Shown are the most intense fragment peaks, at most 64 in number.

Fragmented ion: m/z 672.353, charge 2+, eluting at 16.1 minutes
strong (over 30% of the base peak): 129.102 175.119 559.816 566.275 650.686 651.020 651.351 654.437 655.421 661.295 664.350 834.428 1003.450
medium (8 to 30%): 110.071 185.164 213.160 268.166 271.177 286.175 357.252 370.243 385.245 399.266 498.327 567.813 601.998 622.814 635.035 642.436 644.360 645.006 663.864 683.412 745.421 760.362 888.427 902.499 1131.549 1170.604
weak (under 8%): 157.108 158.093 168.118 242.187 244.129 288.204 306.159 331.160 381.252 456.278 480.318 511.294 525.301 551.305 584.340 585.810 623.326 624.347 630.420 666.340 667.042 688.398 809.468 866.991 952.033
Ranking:
  VLKDQVPEEMR (0.99)
Modified residues: none | Molecular formula: C57H98N16O19S | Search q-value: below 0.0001 | Protein match: Sulfatase (Amuc_1074, B2UR15) | Residues: 260-270 | Taxon: Akkermansia muciniphila | Residues whose order the peaks leave open: P7-E9
Ion assignments: 157.108 (y1-H2O), 158.093 (y1-NH3), 175.119 (y1), 185.164 (a2), 213.160 (b2), 306.159 (y2), 456.278 (b4), 566.275 (y9^2), 584.340 (b5), 622.814 (y10^2), 661.295 (y5), 683.412 (b6), 760.362 (y6), 888.427 (y7), 1003.450 (y8), 1131.549 (y9)

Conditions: The sample is from Akkermansia muciniphila ATCC BAA-835. Recorded for this sample: strain: MucT (ATCC BAA-835); material: cells; medium: basal medium; treatment: vehicle control; time: 12 h. Digestion protease: trypsin. Run on Orbitrap Exploris 480, fragmented with HCD.